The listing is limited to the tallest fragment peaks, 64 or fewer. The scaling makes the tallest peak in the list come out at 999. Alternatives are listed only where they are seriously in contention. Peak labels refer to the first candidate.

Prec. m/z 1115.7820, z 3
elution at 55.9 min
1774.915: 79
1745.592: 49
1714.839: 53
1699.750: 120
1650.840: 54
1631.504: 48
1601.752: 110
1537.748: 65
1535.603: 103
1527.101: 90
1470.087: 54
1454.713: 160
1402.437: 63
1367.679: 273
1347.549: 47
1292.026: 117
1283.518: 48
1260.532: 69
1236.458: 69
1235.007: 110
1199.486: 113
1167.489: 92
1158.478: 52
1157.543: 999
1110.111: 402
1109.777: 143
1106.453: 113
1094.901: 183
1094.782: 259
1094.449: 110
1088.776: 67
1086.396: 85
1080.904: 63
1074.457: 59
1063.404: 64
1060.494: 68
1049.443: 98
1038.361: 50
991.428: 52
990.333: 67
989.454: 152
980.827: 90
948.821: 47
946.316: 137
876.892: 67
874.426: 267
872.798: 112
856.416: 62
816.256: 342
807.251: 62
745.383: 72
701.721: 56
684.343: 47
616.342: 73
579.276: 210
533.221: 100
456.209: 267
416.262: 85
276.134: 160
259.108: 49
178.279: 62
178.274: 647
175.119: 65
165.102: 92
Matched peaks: 175.119 -> y1; 259.108 -> b2-NH3; 276.134 -> b2; 416.262 -> y3; 579.276 -> y10++; 616.342 -> y5; 684.343 -> y12++; 745.383 -> y6; 856.416 -> y7-H2O; 874.426 -> y7; 989.454 -> y8; 1060.494 -> y9; 1074.457 -> y19-CH4SO++; 1094.449 -> precursor-CH4SO+++; 1094.782 -> precursor-CH4SO+++ isotope; 1106.453 -> y19++; 1109.777 -> precursor-H2O+++; 1110.111 -> precursor-NH3+++; 1157.543 -> y10; 1167.489 -> y21-CH4SO++; 1199.486 -> y21++; 1235.007 -> y22++; 1283.518 -> y23-NH3++; 1292.026 -> y23++; 1347.549 -> y24-NH3++; 1367.679 -> y12; 1402.437 -> b12; 1454.713 -> y13; 1527.101 -> y27-NH3++; 1535.603 -> y27++; 1537.748 -> y14-CH4SO; 1601.752 -> y14; 1631.504 -> b14; 1650.840 -> y15-CH4SO; 1714.839 -> y15
Assignment: FQDDEQNAGEDDNDIM(ox)SPLPADEEAELQR with a calcium ion in place of two protons (+37.947 Da) (unlocalised), probability 0.90
Species: Saccharomyces cerevisiae; Neutral mass: 3344.324 Da

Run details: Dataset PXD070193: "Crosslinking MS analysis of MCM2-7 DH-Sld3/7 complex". Sample origin: Saccharomyces cerevisiae. Recorded for this sample: run type: fraction series; material: purified MCM2-7 double hexamer-Sld3/Sld7 protein complex; treatment: BS3 crosslinking; dose: 5 mM BS3; extract: tryptic peptides, size exclusion enriched crosslinked peptides; fraction: SEC fraction 8. The sample was digested using trypsin. Acquisition instrument: Orbitrap Fusion Lumos.